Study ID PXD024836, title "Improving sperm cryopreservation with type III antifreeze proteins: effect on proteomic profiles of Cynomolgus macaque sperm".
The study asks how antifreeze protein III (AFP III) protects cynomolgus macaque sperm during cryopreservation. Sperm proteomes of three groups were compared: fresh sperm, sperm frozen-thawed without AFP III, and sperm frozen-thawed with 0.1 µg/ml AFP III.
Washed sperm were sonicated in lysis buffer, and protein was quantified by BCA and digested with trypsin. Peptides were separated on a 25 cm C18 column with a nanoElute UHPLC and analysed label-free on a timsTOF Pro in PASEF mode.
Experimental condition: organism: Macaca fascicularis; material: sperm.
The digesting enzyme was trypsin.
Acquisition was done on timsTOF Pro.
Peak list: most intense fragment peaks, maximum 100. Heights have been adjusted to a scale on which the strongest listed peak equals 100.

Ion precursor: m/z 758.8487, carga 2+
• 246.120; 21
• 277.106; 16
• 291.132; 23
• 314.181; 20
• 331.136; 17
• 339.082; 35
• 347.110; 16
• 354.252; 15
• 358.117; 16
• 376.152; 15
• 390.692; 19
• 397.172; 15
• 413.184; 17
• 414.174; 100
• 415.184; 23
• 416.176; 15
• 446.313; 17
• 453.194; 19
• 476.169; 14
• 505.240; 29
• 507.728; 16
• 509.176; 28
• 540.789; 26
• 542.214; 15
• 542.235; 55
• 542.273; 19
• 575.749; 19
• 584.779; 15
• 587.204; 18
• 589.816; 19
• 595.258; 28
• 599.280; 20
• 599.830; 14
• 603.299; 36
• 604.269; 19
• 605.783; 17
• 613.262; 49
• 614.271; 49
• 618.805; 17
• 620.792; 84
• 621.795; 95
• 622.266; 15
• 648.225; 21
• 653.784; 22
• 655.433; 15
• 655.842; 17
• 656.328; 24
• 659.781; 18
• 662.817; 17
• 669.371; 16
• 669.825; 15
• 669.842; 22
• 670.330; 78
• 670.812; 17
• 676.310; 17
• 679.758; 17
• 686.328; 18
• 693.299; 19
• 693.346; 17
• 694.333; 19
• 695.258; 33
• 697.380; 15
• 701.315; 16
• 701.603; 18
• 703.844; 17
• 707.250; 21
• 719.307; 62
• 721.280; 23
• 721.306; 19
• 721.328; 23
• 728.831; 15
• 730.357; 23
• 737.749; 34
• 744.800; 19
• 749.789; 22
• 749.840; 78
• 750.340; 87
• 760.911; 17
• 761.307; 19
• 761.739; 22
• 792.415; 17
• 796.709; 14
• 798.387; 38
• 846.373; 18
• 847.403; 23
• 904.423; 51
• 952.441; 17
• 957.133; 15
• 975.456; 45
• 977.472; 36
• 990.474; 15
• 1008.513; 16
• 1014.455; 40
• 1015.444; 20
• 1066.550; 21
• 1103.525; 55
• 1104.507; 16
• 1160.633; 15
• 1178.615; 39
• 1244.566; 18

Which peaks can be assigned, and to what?
y2 339.082, y4 509.176, y5 622.266, y6 719.307, y7 847.403, y8 904.423, y9 975.456, y10 1103.525, y11^2 620.792, y12^2 694.333, b3 414.174, b4 542.235, b5 613.262, b7 798.387, b9 1008.513, b11 1178.615, b11^2 589.816, b12^2 669.842, b5-18 595.258, b7-18^2 390.692, b11-18 1160.633, p-18^2 749.840, p-17^2 750.340

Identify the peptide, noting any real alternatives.
EFHQAGKPIGLC[Carbamidomethyl]C[Carbamidomethyl], probability 0.99